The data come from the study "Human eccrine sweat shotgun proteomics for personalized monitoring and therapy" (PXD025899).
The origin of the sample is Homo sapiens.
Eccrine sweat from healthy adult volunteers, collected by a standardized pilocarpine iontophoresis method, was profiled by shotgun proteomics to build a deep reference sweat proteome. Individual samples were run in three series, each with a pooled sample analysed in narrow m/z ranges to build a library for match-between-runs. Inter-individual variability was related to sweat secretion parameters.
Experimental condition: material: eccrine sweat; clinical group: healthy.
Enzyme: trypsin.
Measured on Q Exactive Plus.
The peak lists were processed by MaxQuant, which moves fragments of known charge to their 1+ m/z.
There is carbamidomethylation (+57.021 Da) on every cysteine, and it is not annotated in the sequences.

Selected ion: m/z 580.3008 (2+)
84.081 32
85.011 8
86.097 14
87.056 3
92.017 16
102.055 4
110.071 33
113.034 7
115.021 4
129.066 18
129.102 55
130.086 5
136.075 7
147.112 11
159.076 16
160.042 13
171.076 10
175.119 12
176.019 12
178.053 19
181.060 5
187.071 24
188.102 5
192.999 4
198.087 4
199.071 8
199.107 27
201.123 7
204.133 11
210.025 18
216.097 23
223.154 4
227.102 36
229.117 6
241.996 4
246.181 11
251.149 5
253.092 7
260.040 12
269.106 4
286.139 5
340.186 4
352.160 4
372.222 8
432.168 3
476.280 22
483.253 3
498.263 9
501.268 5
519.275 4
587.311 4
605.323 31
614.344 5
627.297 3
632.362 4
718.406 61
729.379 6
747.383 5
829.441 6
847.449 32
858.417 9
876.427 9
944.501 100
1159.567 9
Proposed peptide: TNPEIQ(deam)STLR
Confidence: 0.99
Formula: C48H82N14O19
Backbone bonds with an ion: 6 of 9
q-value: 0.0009
Protein: Caspase-14 (CASP14, P31944)
Protein's organism: Homo sapiens
Observed mass: 1158.587 Da
Peak assignments: 175.119 is y1; 476.280 is y4; 605.323 is y5; 718.406 is y6; 847.449 is y7; 944.501 is y8; 216.097 is b2; 372.222 is y3-17; 587.311 is y5-18; 829.441 is y7-18; 198.087 is b2-18; 199.071 is b2-17; 188.102 is a2; 340.186 is int(PEI); 86.097 is imm. L/I; 87.056 is imm. N; 102.055 is imm. E